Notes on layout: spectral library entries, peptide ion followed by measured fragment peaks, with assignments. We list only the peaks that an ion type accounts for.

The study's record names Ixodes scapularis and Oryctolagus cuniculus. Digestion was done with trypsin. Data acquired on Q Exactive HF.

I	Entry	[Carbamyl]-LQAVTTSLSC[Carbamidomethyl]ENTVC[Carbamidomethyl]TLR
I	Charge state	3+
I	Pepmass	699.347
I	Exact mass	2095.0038
# m/z	abundance	Ion
157.098	188	b1
161.093	75	internal-TS-28
171.114	85	internal-AV
173.130	128	internal-VT-28
175.120	250	y1
189.088	95	internal-TS
201.125	131	internal-VT
215.141	128	internal-TL
248.072	82	internal-SC[Carbamidomethyl]
268.130	87	b2-17
285.158	903	b2
288.205	138	y2
339.168	107	b3-17
356.193	999	b3
389.253	199	y3
455.265	331	b4
549.286	794	y4
556.310	118	b5
648.354	482	y5
749.404	269	y6
845.442	101	y7-18
846.425	147	y7-17
863.446	474	y7
974.481	121	y8-18
975.466	130	y8-17
992.490	338	y8
1152.520	248	y9
1221.546	116	y10-18
1222.531	171	y10-17
1239.554	423	y10
1352.644	75	y11
Chance of being right: 90%